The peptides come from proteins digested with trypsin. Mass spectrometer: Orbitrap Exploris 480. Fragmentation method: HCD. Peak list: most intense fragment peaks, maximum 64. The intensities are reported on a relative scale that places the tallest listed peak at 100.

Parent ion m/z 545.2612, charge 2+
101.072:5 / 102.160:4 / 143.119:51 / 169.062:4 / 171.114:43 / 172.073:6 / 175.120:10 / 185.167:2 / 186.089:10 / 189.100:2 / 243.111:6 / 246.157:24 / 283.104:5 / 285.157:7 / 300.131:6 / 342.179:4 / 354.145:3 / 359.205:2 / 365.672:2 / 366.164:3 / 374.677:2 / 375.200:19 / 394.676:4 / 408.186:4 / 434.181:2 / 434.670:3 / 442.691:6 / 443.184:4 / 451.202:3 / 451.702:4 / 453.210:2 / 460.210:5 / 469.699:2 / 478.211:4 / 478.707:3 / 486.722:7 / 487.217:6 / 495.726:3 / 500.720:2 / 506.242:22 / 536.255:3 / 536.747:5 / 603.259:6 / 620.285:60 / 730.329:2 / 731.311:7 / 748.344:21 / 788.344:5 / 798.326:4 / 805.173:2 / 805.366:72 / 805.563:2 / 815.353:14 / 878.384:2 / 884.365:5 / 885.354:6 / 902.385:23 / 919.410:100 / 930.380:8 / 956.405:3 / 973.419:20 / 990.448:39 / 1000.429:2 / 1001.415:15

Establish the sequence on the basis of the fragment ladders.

The neutral mass is 1088.508 Da for the 2+ precursor at m/z 545.2612.

y series read C-terminus first; origin at water plus a proton (19.018):
y1 175.120: +156.102 = R
y2 246.157: +71.037 = A
y3 375.200: +129.043 = E
y4 506.242: +131.042 = M
y5 620.285: +114.043 = N
y6 748.344: +128.059 = Q
y7 805.366: +57.022 = G
y8 919.410: +114.044 = N
y9 990.448: +71.038 = A
Gap between the last y ion and the whole peptide (MH+): 99.07 = V

Take a proton (1.007) as the start and read the b series from the N-terminus:
b2 171.114: +170.107 = perhaps A + V, or G + L/I (order unknown)
b3 285.157: +114.043 = N
b4 342.179: +57.022 = G

Peptide match VANGQNMEAR; calc. mass 1088.503 Da.

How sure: 99%
Labelled peaks:
- 919.41: y8
- 805.37: y7
- 620.29: y5
- 143.12: a2
- 171.11: b2
- 990.45: y9
- 246.16: y2
- 902.39: y8-NH3
- 506.24: y4
- 748.34: y6
- 973.42: y9-NH3
- 375.20: y3
- 186.09: internal AN
- 175.12: y1
- 285.16: b3
- 486.72: y9-H2O^2+
- 731.31: y6-NH3
- 603.26: y5-NH3
- 243.11: internal QN
- 172.07: internal NG
- 487.22: y9-NH3^2+
- 300.13: internal NGQ
- 536.75: parent-NH3^2+
- 788.34: y7-NH3
- 460.21: y8^2+
- 101.07: Imm-Q
- 394.68: y7-NH3^2+
- 342.18: b4
- 451.70: y8-H2O^2+ 13C
- 451.20: y8-H2O^2+
- 366.16: y6-NH3^2+
- 536.26: parent-H2O^2+
- 495.73: y9^2+
- 365.67: y6-H2O^2+
- 730.33: y6-H2O
- 453.21: b5-NH3
- 374.68: y6^2+